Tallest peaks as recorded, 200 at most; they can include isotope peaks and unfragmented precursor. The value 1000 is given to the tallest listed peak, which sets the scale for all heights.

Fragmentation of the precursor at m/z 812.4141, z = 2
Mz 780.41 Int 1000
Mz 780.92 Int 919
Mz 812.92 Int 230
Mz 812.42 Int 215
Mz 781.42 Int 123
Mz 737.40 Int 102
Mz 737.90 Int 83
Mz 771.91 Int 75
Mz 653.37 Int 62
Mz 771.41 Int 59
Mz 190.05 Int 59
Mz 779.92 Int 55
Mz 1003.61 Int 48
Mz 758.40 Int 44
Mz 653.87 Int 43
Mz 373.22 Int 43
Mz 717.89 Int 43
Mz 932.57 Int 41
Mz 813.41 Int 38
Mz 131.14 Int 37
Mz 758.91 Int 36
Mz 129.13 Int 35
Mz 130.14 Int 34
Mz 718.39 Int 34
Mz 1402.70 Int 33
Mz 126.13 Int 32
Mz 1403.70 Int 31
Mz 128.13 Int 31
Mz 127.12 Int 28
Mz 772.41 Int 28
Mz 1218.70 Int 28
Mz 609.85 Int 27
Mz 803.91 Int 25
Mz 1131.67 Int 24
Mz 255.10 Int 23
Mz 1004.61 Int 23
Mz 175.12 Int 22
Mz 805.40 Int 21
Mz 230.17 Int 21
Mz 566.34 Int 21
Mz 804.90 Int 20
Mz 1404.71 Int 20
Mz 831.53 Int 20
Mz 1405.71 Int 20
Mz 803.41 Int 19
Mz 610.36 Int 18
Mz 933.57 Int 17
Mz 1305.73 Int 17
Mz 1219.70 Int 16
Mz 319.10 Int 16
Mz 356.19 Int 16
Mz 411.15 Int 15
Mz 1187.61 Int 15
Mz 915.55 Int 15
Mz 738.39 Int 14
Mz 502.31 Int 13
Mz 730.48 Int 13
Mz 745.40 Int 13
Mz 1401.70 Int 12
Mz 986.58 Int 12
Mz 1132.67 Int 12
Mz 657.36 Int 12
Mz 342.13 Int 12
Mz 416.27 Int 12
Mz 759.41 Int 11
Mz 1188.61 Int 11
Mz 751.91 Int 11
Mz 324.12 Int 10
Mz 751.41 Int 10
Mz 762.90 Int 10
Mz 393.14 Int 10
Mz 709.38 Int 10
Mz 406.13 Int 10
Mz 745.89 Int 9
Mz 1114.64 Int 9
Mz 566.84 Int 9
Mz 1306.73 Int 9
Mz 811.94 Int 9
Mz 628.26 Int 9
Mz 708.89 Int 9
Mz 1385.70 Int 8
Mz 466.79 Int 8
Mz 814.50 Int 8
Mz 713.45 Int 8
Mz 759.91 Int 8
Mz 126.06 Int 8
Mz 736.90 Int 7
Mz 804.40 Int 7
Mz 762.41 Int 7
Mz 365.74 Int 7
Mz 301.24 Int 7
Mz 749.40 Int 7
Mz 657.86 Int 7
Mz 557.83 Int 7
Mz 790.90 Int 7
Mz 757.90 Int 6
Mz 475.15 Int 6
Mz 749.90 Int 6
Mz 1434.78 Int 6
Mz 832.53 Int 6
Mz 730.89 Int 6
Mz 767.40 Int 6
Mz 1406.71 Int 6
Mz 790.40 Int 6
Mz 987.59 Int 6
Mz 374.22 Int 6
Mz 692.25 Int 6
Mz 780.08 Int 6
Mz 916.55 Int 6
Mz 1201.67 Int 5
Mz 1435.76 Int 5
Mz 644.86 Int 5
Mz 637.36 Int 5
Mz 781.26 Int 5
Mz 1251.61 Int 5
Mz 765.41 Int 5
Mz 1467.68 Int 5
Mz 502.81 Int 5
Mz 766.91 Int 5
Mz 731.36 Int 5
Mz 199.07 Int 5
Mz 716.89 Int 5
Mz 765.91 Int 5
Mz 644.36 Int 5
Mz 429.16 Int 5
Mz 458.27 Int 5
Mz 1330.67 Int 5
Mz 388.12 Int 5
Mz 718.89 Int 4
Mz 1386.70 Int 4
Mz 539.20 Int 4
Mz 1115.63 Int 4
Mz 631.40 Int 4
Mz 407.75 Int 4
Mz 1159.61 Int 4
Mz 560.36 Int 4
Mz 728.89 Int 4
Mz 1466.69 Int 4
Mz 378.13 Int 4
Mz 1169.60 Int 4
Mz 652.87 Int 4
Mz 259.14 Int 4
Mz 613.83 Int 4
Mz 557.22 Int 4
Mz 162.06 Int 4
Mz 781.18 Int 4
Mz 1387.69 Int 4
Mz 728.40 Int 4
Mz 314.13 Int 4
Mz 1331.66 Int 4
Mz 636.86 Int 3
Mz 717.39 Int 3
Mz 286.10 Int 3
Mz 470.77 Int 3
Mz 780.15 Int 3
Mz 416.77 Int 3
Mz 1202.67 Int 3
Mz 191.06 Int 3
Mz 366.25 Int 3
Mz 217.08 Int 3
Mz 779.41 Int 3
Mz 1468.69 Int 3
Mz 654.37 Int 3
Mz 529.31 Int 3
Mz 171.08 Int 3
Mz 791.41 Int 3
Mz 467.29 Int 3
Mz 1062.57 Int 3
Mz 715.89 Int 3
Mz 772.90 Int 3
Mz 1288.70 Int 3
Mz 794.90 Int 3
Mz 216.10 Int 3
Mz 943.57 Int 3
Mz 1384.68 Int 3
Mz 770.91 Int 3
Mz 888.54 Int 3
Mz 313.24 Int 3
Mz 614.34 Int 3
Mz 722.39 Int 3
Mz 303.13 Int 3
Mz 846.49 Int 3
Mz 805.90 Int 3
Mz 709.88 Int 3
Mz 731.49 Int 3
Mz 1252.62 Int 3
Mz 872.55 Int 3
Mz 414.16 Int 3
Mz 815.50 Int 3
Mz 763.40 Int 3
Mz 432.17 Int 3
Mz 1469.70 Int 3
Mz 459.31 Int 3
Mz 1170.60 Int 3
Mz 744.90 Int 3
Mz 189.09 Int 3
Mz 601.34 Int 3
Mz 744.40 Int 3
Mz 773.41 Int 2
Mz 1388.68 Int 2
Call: (ac)-M(ox)ESSQATTK(tmt)PTR (confident)
Modifications: acetylation on the N-terminus, oxidation on M1 and a TMT 6/10/11-plex tag on K9
Elemental formula: C63[13C]4H115N18[15N]O25S
Theoretical neutral mass: 1622.8137 Da
Bonds covered: 10 of 11
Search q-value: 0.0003
Organism: Arabidopsis thaliana
Observed mass: 1622.814 Da
Stretches of unproven order: P10-T11
Explained peaks:
ion	m/z
reporter	126.13
reporter	127.12
reporter	128.13
reporter	129.13
reporter	130.14
reporter	131.14
a1+	162.06
y1+	175.12
b1+	190.05
b1+ isotope	191.06
cleaved tag	230.17
b2-CH4SO+	255.10
y2-NH3+	259.14
SSQ internal	303.13
b2+	319.10
b3-CH4SO+	342.13
y3-NH3+	356.19
y3+	373.22
y3+ isotope	374.22
a3+	378.13
b3-H2O+	388.12
b3+	406.13
b4-CH4SO+	429.16
ESSQ internal	432.17
y6-NH3++	458.27
y6++	466.79
y6++ isotope	467.29
b4-H2O+	475.15
y7++	502.31
y7++ isotope	502.81
b5-CH4SO+	557.22
y8-NH3++	557.83
TTK(tmt) internal	560.36
y8++	566.34
y8++ isotope	566.84
y9-NH3++	601.34
y9++	609.85
y9++ isotope	610.36
b6-CH4SO+	628.26
ATTK(tmt) internal	631.40
y10-H2O++	644.36
y10-NH3++	644.86
y10++	653.37
y10++ isotope	653.87
y10++ 2nd isotope	654.37
b6+	692.25
y11-H2O++	708.89
y11-NH3++	709.38
y11-NH3++ isotope	709.88
y4-NH3+	713.45
y11++	717.89
y11++ isotope	718.39
y4+	730.48
y4+ isotope	731.49
parent-CH4SO++	780.41
parent-CH4SO++ isotope	780.92
parent-CH4SO++ 2nd isotope	781.42
parent-H2O++	803.41
parent-NH3++	803.91
parent++	812.42
parent++ isotope	812.92
y5-NH3+	814.50
y5-NH3+ isotope	815.50
y5+	831.53
y5+ isotope	832.53
y6-NH3+	915.55
y6-NH3+ isotope	916.55
y6+	932.57
y6+ isotope	933.57
y7-NH3+	986.58
y7-NH3+ isotope	987.59
y7+	1003.61
y7+ isotope	1004.61
y8-NH3+	1114.64
y8+	1131.67
y8+ isotope	1132.67
b9-CH4SO+	1187.61
b9-CH4SO+ isotope	1188.61
y9-NH3+	1201.67
y9-NH3+ isotope	1202.67
y9+	1218.70
y9+ isotope	1219.70
b9+	1251.61
b9+ isotope	1252.62
y10-NH3+	1288.70
y10+	1305.73
y10+ isotope	1306.73
y11+	1434.78

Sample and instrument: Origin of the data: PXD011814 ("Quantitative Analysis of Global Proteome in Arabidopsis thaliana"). Material from Arabidopsis thaliana was analysed. Quantitative proteomics of Arabidopsis thaliana seedlings comparing the gr1 mutant with wild type. Samples were TMT 6-plex labelled, pooled and fractionated by high pH reverse-phase HPLC, so each run is one fraction of the mixed sample. Recorded for this sample: material: seedling. Enzyme: trypsin. MS2 spectra: HCD, acquired on Q Exactive.